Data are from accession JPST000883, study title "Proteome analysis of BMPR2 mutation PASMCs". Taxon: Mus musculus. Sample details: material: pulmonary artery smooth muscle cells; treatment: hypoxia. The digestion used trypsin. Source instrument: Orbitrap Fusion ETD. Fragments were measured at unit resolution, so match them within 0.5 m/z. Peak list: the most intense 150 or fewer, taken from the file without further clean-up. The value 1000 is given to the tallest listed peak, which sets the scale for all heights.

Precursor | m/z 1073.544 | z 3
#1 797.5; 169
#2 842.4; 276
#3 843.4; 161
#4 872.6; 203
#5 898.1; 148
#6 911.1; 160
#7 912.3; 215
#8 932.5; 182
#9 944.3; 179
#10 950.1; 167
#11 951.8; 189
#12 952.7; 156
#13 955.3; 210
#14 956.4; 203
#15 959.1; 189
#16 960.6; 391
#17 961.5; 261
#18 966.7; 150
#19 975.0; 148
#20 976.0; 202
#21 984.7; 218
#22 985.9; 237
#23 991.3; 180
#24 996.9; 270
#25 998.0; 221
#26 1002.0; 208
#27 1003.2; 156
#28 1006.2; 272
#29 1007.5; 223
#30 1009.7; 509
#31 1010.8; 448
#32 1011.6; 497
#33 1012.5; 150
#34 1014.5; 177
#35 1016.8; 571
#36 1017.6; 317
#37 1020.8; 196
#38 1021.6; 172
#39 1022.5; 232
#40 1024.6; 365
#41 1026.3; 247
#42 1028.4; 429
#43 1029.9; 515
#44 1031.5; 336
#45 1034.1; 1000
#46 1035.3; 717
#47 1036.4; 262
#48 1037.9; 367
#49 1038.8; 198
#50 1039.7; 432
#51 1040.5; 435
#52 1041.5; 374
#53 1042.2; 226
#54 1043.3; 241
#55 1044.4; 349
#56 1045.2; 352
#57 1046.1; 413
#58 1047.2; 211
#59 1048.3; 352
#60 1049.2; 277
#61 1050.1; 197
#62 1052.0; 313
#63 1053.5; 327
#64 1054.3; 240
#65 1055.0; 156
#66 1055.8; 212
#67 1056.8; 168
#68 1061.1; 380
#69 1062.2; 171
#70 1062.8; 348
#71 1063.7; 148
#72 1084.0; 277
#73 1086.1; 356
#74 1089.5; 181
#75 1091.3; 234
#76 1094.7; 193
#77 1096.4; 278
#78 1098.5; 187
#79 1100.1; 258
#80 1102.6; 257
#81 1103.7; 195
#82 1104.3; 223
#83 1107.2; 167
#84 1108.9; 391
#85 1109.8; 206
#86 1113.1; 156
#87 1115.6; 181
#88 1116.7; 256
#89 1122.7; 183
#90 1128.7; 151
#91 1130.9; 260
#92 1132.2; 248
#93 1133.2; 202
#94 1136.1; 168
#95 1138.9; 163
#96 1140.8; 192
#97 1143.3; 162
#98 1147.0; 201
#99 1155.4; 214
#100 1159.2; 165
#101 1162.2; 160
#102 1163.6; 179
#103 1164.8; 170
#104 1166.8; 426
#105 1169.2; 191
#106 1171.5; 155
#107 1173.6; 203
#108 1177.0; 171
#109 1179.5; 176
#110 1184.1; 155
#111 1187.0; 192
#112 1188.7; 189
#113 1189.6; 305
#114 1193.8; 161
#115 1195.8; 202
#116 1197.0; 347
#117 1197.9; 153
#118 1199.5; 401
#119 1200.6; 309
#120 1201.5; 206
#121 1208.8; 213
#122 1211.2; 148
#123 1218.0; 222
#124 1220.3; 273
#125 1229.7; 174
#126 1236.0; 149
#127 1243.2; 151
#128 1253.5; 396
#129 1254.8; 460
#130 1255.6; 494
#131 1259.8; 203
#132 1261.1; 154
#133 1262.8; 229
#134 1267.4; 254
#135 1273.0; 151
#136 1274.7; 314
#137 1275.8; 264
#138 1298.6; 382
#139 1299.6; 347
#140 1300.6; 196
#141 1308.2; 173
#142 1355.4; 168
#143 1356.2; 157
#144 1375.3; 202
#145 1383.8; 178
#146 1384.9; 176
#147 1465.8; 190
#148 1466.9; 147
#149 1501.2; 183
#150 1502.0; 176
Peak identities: no ion series assigned
ID: unknown